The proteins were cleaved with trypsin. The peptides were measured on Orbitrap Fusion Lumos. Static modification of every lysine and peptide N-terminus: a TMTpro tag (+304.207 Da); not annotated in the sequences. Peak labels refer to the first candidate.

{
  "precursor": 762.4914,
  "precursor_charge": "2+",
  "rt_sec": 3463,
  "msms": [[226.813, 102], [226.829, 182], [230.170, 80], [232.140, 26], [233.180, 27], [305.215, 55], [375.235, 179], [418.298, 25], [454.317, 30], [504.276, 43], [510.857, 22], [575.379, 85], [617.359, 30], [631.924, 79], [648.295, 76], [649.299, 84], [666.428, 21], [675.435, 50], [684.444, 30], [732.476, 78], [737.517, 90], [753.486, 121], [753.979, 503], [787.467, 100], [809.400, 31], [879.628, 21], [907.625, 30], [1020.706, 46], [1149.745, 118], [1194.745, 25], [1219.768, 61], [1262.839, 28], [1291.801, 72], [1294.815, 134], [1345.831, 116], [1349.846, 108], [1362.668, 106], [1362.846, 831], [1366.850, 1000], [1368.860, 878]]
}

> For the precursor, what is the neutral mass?
The calculation (m/z − 1.00728) × 2 returns 1522.968 Da.

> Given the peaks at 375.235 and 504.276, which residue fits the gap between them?
Peak-to-peak difference 129.041; matches glutamate (E), residue mass 129.043.

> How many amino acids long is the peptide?
Length: 8 residues.

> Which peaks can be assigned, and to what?
375.235 (y3 +LSR); 504.276 (y4 +E); 617.359 (y5 +I); 787.467 (y7 +GI); 737.517 (b1 +K); 907.625 (b3 +GI); 1020.706 (b4 +I); 510.857 (b4++); 1149.745 (b5 +E); 575.379 (b5++); 1262.839 (b6 +L); 631.924 (b6++); 1349.846 (b7 +S); 675.435 (b7++); 666.428 (b7-H2O++); 879.628 (a3); 753.486 (p-H2O++); 753.979 (p-NH3++); 305.215 (tag ion)

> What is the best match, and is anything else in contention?
KGIIELSR (99%)